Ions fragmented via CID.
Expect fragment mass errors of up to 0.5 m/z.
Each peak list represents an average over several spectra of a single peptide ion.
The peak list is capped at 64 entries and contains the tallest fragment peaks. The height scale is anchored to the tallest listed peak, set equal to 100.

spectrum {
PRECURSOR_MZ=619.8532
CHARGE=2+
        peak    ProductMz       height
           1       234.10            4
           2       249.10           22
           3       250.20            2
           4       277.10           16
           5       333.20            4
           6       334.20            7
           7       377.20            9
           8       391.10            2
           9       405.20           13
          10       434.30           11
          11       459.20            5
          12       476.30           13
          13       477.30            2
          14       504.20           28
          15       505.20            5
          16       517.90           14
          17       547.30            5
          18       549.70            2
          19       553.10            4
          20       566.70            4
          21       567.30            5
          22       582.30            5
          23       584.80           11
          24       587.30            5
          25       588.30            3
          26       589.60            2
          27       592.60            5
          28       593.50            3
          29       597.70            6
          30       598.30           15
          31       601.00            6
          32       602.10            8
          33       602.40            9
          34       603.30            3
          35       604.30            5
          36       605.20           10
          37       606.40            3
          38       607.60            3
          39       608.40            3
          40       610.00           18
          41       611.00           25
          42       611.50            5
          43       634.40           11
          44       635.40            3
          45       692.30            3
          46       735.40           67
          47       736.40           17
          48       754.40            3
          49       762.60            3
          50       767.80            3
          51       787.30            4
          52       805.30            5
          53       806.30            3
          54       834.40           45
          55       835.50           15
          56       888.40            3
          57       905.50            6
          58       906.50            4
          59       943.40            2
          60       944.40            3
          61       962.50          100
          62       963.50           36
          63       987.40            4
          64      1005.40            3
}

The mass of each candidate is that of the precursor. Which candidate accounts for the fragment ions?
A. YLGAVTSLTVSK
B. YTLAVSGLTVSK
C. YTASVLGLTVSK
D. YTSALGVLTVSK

Choice A, YLGAVTSLTVSK.

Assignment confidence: high
Fragment annotation:
  962.50 y10
  735.40 y7
  834.40 y8
  963.50 y10+i
  504.20 b5
  611.00 precursor-H2O^2
  249.10 a2
  736.40 y7+i
  277.10 b2
  835.50 y8+i
  405.20 b4
  476.30 a5
  634.40 y6
  434.30 y4
  605.20 b6
  377.20 a4
  334.20 b3
  905.50 y9
  587.30 b6-H2O
  805.30 b8
  547.30 y5
  505.20 b5+i
  333.20 y3
  234.10 y2
  806.30 b8+i
  635.40 y6+i
  1005.40 b10
  692.30 b7